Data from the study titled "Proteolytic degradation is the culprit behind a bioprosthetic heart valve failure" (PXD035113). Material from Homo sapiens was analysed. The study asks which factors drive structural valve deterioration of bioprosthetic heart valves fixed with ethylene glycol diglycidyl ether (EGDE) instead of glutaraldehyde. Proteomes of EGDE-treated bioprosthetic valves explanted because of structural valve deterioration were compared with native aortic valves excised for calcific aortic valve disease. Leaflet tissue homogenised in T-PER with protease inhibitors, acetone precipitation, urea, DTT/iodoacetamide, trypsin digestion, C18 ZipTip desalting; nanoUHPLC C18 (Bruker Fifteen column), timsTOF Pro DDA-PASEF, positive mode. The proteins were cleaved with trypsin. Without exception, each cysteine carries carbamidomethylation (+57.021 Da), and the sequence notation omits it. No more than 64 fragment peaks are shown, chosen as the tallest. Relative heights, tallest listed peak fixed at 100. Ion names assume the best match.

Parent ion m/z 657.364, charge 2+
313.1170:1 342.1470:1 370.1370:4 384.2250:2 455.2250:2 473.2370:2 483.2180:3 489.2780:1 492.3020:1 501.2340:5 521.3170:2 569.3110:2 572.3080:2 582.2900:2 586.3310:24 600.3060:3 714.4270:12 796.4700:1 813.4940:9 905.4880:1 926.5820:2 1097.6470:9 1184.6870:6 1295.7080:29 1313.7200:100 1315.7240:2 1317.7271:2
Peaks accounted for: 489.2780 is y5+ | 586.3310 is y6+ | 714.4270 is y7+ | 813.4940 is y8+ | 926.5820 is y9+ | 492.3020 is y10++ | 1097.6470 is y12+ | 1184.6870 is y13+ | 501.2340 is b6+ | 600.3060 is b7+ | 569.3110 is y6-NH3+ | 796.4700 is y8-NH3+ | 313.1170 is b4-H2O+ | 370.1370 is b5-H2O+ | 483.2180 is b6-H2O+ | 582.2900 is b7-H2O+ | 473.2370 is a6+ | 572.3080 is a7+ | 1313.7200 is precursor+
Ranked matches:
1. ESGGGLVKPGGSLR (high)
PTMs: none | Calculated mass: 1312.7099 Da | Matched intensity: 82% | Backbone bonds with an ion: 8 of 13 | Observed mass: 1312.713 Da | Peptide ends: one end was not made by the enzyme | Residues whose order the peaks leave open: G10-R14